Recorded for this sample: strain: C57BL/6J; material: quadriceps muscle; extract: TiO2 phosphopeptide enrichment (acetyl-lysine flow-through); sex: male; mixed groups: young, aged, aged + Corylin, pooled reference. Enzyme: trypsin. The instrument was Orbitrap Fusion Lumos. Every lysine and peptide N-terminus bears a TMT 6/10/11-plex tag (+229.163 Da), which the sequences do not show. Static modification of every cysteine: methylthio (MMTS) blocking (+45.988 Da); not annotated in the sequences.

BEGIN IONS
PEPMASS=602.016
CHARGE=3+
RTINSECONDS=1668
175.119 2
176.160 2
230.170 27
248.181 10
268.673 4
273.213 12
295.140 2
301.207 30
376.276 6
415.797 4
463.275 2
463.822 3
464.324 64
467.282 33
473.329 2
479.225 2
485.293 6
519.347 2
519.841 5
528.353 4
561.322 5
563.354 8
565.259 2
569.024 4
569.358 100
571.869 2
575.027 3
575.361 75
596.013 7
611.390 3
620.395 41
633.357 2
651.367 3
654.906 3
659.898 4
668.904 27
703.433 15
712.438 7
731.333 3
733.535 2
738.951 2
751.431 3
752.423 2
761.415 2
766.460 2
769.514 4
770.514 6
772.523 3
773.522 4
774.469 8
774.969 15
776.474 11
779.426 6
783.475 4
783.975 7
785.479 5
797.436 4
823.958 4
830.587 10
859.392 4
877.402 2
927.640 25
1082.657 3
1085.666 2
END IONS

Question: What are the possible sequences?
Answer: APS[+79.9663]PSQPPKK [confident, 99%]

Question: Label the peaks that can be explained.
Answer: parent-H3PO4+++ 569.36 | y4++ 464.32 | y7++ 620.40 | b3-H3PO4 467.28 | b1 301.21 | tag ion 230.17 | y4 927.64 | y9-H3PO4++ 703.43 | a1 273.21 | y3 830.59 | y6-NH3++ 563.35 | parent-H2O+++ 596.01 | b6-H3PO4 779.43 | y1 376.28 | y5-NH3++ 519.84 | y5++ 528.35 | b6-H2O 859.39 | y3++ 415.80 | b5-H2O 731.33 | y8-H3PO4++ 654.91 | y7-H2O++ 611.39 | b5-H3PO4 651.37 | y9++ 752.42 | y2 733.54 | y6++ 571.87 | b3 565.26 | b6 877.40

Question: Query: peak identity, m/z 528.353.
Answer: Ion: y5++. m/z: 528.353. Corresponds to the last 5 residues (QPPKK), charge 2+.

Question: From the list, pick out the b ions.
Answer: b1, b3 and b6.